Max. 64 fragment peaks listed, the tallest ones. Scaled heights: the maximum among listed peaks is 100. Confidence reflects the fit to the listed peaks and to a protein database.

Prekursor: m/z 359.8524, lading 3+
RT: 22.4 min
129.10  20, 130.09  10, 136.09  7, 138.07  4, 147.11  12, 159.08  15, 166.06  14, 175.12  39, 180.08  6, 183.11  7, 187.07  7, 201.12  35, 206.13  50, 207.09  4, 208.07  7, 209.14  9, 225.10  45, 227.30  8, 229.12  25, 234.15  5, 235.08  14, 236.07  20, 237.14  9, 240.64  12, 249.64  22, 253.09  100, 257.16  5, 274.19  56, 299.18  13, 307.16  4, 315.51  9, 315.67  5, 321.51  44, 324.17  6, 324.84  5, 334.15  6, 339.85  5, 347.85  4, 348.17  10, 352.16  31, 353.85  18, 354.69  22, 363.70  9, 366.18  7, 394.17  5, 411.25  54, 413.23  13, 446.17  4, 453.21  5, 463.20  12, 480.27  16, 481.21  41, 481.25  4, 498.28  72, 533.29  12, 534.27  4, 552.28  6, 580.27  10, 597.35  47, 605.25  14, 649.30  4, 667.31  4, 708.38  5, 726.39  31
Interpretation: DHVEVSHVR (firm, 99%)
PTMs: none
Chemical formula: C45H72N16O15
Error: -0.9 ppm
Bonds covered: 8 of 8
Order taken from the database: none
Identified fragments:
* 253.09 = b2
* 498.28 = y4
* 274.19 = y2
* 411.25 = y3
* 206.13 = y3^2
* 597.35 = y5
* 225.10 = a2
* 321.51 = y8^3
* 481.21 = b4
* 175.12 = y1
* 201.12 = internal VE-CO
* 352.16 = b3
* 726.39 = y6
* 229.12 = internal VE
* 249.64 = y4^2
* 354.69 = y6-H2O^2
* 353.85 = prec-H2O^3
* 480.27 = y4-H2O
* 235.08 = b2-H2O
* 413.23 = y7^2
* 299.18 = y5^2
* 463.20 = b4-H2O
* 240.64 = y4-H2O^2
* 580.27 = b5
* 237.14 = internal HV
* 209.14 = internal HV-CO
* 363.70 = y6^2
* 366.18 = internal HVE
* 324.17 = a3
* 552.28 = a5
* 453.21 = a4
* 257.16 = y2-NH3
* 708.38 = y6-H2O
* 481.25 = y4-NH3
* 649.30 = b6-H2O
* 667.31 = b6

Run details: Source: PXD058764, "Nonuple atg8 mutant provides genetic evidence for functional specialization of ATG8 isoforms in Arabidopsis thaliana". The sample analysed here came from Arabidopsis thaliana. Sample conditions: strain: Col-0; material: seedlings, 7-day-old; extract: streptavidin pull-down of biotinylated proteins, on-bead trypsin digest. The protease here was trypsin. Fragmentation was carried out by HCD, with Orbitrap Exploris 480 as the instrument.